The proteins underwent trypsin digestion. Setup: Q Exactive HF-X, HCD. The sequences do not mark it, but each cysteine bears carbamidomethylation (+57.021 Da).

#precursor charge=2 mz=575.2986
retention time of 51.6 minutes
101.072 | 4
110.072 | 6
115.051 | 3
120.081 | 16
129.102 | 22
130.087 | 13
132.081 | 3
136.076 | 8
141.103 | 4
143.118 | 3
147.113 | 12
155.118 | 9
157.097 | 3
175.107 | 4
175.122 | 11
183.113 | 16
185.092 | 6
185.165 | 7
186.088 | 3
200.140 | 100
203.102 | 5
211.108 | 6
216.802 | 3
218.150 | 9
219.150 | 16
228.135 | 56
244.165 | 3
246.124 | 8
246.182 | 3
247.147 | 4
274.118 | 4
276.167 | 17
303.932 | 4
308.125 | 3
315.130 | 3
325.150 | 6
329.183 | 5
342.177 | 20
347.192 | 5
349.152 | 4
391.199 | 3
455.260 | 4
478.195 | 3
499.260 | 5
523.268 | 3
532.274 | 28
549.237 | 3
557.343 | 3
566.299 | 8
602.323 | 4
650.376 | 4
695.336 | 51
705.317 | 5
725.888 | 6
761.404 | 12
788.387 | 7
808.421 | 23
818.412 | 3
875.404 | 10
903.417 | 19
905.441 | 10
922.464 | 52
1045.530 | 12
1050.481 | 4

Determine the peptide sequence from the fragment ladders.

Precursor neutral mass is 1148.583 Da (m/z 575.2986, charge state 2+).

y series, C-terminal end first, starting from the mass of water plus a proton (19.018):
y1 147.113: +128.095 = K
y2 218.150: +71.037 = A
y3 347.192: +129.042 = E
y5 532.274: +185.082 = possibly A + N, or G + Q
y6 695.336: +163.062 = Y
y7 808.421: +113.085 = L/I
y8 922.464: +114.043 = N
The last y ion falls 227.13 short of MH+, which corresponds to possibly A + R, or L/I + N, or Q + V

b-ion series, N-terminus onward, starting at 1.007 (a proton):
b2 228.135: +227.128 = possibly A + R, or L/I + N, or Q + V
b3 342.177: +114.042 = N
b4 455.260: +113.083 = L/I

Putting the steps together: [gap 227.128]NLY[gap 185.082]EAK. This is not a full sequence. Read L as L or I.

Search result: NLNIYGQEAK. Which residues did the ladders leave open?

NL weighs 227.127, for the gap of 227.128.
GQ weighs 185.080, for the gap of 185.082.
Its calculated mass is 1148.583 Da, and the precursor gives 1148.583.

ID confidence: confident
Annotation: [(101.072, "Imm-Q"), (129.102, "y1-18"), (130.087, "y1-17"), (136.076, "Imm-Y"), (147.113, "y1"), (186.088, "int GQ"), (200.140, "a2"), (211.108, "b2-17"), (218.150, "y2"), (228.135, "b2"), (315.130, "int GQE"), (325.150, "b3-17"), (329.183, "y3-18"), (342.177, "b3"), (347.192, "y3"), (349.152, "int YGQ"), (391.199, "int NIY"), (455.260, "b4"), (478.195, "int YGQE"), (532.274, "y5"), (566.299, "parent-18(2+)"), (695.336, "y6"), (808.421, "y7"), (905.441, "y8-17"), (922.464, "y8")]